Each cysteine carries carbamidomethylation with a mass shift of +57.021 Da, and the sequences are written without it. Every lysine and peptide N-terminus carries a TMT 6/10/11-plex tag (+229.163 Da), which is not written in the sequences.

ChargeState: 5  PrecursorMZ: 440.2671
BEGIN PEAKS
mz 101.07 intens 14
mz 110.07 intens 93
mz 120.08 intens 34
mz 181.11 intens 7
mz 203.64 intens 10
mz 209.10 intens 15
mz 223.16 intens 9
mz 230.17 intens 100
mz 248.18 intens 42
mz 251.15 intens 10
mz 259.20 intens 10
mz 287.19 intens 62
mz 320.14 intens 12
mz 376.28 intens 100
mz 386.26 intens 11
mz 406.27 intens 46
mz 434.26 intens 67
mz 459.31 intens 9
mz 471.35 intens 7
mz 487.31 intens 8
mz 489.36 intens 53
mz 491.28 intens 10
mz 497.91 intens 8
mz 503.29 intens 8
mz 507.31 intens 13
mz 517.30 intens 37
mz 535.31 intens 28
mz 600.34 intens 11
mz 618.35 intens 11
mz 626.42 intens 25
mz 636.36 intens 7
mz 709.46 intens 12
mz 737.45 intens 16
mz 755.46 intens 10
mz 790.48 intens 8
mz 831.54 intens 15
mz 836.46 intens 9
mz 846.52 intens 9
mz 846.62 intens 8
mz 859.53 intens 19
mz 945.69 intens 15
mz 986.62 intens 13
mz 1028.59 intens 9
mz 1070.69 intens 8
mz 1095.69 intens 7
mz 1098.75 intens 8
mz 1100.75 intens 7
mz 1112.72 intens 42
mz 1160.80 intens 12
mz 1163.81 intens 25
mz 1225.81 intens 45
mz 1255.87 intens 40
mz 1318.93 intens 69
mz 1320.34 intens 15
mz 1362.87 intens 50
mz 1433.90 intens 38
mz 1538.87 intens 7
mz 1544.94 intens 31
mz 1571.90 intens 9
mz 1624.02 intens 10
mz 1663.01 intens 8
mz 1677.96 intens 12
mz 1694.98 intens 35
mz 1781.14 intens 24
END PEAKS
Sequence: GFTTQAHLKEHLK
Match confidence: 99%
Competing matches: n/a
Chemical formula: C92[13C]12H168N23[15N]3O25
Precursor mass error: +0.2 ppm
Intensity explained: 67%
Backbone bonds with an ion: 12 of 12
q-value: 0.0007
From protein: Zinc finger and BTB domain-containing protein 14 (ZBTB14, O43829)
Residues: 313-325
Protein's organism: Homo sapiens
Neutral mass: 2196.299 Da
Order taken from the database: none
Identified fragments: 376.28: y1, 489.36: y2, 626.42: y3, 755.46: y4, 1112.72: y5, 1225.81: y6, 1362.87: y7, 1433.90: y8, 1663.01: y10, 287.19: b1, 434.26: b2, 535.31: b3, 636.36: b4, 1571.90: b10, 471.35: y2-H2O, 737.45: y4-H2O, 1095.69: y5-NH3, 1544.94: y9-NH3, 517.30: b3-H2O, 618.35: b4-H2O, 259.20: a1, 406.27: a2, 507.31: a3, 181.11: int(AH-CO), 209.10: int(AH), 223.16: int(HL-CO), 251.15: int(HL), 459.31: int(KE-CO), 487.31: int(KE), 101.07: imm. Q, 110.07: imm. H, 120.08: imm. F, 230.17: cleaved tag

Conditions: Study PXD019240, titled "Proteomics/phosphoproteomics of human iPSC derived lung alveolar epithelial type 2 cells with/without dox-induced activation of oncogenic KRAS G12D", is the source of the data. Organism: Homo sapiens. Tryptic digestion, TMT 10-plex labelling of eight samples, pooling, basic reversed-phase HPLC into 12 fractions; each fraction analysed directly for proteome and after phosphopeptide enrichment; HCD on Q Exactive HF-X; MaxQuant/Andromeda peak lists. Sample details: strain: iPSC line with NKX2-1 GFP and SFTPC tdTomato reporters; material: iPSC-derived alveolar epithelial type 2 cells; genotype: doxycycline-inducible KRAS G12D in AAVS1; extract: whole proteome; tmt mix: doxycycline vs vehicle. Proteins were cut into peptides with trypsin. Note that the instrument was Q Exactive HF-X. Where isotope peaks gave a fragment's charge, it was converted to its singly charged m/z.